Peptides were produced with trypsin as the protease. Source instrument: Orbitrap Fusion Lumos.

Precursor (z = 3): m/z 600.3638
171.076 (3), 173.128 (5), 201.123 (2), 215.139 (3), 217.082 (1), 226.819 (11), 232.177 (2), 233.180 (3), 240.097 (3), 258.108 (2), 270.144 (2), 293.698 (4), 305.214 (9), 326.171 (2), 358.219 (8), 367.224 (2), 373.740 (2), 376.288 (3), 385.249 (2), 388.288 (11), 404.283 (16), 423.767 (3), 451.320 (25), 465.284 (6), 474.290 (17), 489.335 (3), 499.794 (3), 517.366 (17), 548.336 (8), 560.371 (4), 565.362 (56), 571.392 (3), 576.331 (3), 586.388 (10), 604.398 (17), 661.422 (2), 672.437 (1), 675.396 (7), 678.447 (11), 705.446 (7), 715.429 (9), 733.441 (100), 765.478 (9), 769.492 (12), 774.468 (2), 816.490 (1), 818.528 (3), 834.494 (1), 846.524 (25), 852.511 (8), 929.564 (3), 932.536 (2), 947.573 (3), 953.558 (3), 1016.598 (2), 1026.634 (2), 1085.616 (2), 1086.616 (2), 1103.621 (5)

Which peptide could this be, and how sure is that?
[TMTpro]-VLSEITSSLNK[TMTpro]
Confidence: 0.99
Alternative assignments: none found

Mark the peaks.
y1+: 451.32
y2+: 565.36
y3+: 678.45
y4+: 765.48
y5+: 852.51
y6+: 953.56
b1+: 404.28
b2+: 517.37
b3+: 604.40
b4+: 733.44
b5+: 846.52
b6+: 947.57
y2-NH3+: 548.34
y3-NH3+: 661.42
y5-H2O+: 834.49
b3-H2O+: 586.39
b4-H2O+: 715.43
b6-H2O+: 929.56
b7-H2O+: 1016.60
b8-H2O+: 1103.62
a1+: 376.29
a4+: 705.45
a5+: 818.53
int(LS-CO): 173.13
int(LS): 201.12
int(IT): 215.14
int(SE): 217.08
whole tag: 305.21

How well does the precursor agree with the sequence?
By calculation the m/z is 600.3638, which means an error of -0.1 ppm.

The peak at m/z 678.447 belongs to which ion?
Ion: y3+. m/z: 678.447. Corresponds to the last 3 residues (LNK), charge 1+.

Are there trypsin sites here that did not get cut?
Zero.

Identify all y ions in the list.
y1, y2, y3, y4, y5 and y6.